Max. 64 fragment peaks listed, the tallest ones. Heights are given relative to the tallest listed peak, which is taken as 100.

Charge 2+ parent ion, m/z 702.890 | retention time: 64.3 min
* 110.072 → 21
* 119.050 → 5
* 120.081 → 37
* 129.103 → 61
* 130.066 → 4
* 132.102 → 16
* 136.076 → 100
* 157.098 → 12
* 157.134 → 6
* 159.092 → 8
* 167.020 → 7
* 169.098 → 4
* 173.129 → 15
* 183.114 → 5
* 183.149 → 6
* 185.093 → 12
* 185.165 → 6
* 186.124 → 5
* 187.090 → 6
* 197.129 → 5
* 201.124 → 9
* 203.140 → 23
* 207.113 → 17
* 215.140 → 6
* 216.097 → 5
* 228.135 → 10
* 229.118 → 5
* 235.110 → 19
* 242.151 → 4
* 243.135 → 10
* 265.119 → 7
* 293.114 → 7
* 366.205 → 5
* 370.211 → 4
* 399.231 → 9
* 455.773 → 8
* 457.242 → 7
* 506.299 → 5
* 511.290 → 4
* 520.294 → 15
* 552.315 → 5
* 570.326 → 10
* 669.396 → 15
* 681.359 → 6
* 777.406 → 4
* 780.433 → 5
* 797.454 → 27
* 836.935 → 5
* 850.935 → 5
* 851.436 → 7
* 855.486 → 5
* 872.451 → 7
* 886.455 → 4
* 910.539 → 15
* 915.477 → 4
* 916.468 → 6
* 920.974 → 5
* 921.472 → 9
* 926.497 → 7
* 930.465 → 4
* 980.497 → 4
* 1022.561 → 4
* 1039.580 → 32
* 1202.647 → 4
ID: SPSGKLVQIEYAL
Probability correct: 99%
Modified residues: none
Molecular formula: C64H105N15O20
Monoisotopic mass: 1403.7660 Da
Matched intensity: 58%
Backbone bonds with an ion: 9 of 12
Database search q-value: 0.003
From protein: Proteasome subunit alpha type-2 (PSMA2, P25787)
Residues: 14-26
Protein's organism: Homo sapiens
Neutral mass: 1403.765 Da
Stretches of unproven order: S1-P2, S3-K5
What each peak is: 132.10 = y1 | 203.14 = y2 | 366.21 = y3 | 185.09 = b2 | 457.24 = b5 | 570.33 = b6 | 669.40 = b7 | 797.45 = b8 | 399.23 = b8++ | 910.54 = b9 | 455.77 = b9++ | 1039.58 = b10 | 520.29 = b10++ | 1202.65 = b11 | 552.32 = b6-H2O | 780.43 = b8-NH3 | 1022.56 = b10-NH3 | 511.29 = b10-H2O++ | 157.10 = a2 | 186.12 = internal GK | 207.11 = internal YA-CO | 215.14 = internal IE-CO | 228.14 = internal VQ | 235.11 = internal YA | 242.15 = internal QI | 243.14 = internal IE | 265.12 = internal EY-CO | 293.11 = internal EY | 370.21 = internal PSGK | 136.08 = immonium Y

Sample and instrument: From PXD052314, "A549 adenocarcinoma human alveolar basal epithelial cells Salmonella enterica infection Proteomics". Species in the dataset: Escherichia coli and Homo sapiens. Recorded for this sample: strain: A549; material: cells. No protease step here; the peptides were measured undigested. Recorded with HCD fragmentation (instrument: Orbitrap Exploris 480).